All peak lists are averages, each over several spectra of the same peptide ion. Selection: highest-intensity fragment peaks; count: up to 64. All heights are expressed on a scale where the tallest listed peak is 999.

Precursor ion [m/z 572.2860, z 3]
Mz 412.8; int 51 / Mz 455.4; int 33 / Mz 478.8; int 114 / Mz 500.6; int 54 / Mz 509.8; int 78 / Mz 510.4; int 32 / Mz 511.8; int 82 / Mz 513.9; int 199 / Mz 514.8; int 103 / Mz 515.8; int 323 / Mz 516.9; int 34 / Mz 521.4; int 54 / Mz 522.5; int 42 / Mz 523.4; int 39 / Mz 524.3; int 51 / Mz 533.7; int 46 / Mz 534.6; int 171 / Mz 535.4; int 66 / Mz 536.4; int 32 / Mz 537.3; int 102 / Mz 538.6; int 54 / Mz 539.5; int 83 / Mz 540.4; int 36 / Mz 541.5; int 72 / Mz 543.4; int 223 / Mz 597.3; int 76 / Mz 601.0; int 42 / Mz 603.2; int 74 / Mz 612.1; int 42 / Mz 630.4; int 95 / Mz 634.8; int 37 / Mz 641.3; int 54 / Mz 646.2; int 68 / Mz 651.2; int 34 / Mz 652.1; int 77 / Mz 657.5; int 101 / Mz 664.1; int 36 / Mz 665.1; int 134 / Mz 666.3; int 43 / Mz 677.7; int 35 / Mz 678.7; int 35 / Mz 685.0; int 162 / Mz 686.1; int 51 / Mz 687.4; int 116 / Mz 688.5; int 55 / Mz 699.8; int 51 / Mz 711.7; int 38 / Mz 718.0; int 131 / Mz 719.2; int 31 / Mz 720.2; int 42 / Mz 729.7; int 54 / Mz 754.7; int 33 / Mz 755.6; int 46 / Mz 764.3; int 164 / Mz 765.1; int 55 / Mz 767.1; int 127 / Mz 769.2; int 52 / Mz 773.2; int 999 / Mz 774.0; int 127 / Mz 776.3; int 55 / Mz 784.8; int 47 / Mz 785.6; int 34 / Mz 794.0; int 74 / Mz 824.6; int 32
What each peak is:
524.3 → y4
687.4 → y5 +Y
543.4 → y8(2+) +FNH
665.1 → y10(2+) +KD
773.2 → y12(2+) +SE
515.8 → y12(3+)
630.4 → b6
688.5 → y5 13C
Assignment: GISEKDFNHYYTLK, firm
Modifications: none
Chemical formula: C79H115N19O24
Intensity explained: 35%
Protein: Merozoite surface protein 1 (MSP1, Q8I0U8)
Location: 579-592

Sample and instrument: The biological source of the sample is Plasmodium falciparum. Note that fragmentation was by CID. Fragment masses are of low resolution, good to about 0.5 m/z.